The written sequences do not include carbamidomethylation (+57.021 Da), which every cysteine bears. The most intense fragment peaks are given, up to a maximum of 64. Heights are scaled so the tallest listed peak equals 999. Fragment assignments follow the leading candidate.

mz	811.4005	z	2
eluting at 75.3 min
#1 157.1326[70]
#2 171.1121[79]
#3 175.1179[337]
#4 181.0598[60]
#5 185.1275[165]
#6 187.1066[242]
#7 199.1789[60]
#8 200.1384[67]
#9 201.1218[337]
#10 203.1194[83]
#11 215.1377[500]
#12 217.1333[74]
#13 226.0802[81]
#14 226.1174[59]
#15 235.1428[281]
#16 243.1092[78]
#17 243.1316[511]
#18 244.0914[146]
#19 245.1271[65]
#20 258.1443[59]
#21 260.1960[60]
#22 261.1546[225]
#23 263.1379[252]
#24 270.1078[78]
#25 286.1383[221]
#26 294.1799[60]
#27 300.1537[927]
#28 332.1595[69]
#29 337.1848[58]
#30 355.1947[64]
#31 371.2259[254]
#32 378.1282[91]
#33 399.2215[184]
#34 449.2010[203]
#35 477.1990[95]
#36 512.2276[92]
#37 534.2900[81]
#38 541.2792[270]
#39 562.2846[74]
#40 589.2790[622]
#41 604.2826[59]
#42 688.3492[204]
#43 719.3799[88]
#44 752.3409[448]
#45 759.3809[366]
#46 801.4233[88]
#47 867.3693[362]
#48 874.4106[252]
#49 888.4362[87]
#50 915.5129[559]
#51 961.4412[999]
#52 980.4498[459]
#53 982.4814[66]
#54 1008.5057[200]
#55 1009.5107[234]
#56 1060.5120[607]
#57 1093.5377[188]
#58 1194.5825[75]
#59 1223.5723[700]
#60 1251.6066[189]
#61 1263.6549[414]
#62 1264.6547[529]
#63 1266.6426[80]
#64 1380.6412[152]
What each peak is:
a2 157.1326
y1 175.1179
b2 185.1275
internal ADV 286.1383
b3 300.1537
a4 371.2259
b4 399.2215
internal ADVY 449.2010
a5 534.2900
y5 541.2792
b5 562.2846
y6 688.3492
y7 759.3809
y8 874.4106
y9 961.4412
y10 1060.5120
y11 1223.5723
Match: LADVYVSDAFGTAHR
Confidence: 99%
Also possible: none
PTMs: none; Formula: C72H108N20O23; Backbone bonds with an ion: 10 of 14

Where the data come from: The proteins were cleaved with trypsin. MS instrument: Q Exactive.